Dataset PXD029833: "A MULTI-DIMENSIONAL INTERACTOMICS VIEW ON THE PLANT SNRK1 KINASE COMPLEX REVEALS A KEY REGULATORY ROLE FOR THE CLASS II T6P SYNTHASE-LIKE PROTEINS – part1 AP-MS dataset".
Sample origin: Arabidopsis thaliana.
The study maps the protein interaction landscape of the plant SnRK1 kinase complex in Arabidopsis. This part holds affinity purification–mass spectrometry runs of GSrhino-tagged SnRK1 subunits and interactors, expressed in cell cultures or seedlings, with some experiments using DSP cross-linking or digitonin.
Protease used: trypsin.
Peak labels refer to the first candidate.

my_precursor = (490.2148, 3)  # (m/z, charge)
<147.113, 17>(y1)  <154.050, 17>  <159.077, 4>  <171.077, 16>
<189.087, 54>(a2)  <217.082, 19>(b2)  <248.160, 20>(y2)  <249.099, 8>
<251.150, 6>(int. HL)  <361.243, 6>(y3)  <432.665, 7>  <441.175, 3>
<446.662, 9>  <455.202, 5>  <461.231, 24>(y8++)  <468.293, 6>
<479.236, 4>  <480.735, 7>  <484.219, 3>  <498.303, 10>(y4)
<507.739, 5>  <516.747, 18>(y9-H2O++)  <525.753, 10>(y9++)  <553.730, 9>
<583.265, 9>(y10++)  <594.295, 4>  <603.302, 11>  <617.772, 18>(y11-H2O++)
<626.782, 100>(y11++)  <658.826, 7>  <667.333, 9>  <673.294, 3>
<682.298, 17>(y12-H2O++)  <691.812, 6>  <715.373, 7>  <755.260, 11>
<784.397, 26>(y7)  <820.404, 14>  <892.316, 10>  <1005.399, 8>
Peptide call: SESDEHGNDHLTK, probability 99%
Molecular formula: C58H89N19O26
Theoretical neutral mass: 1467.6226 Da
Precursor mass error: -0.0 ppm
Observed mass: 1467.623 Da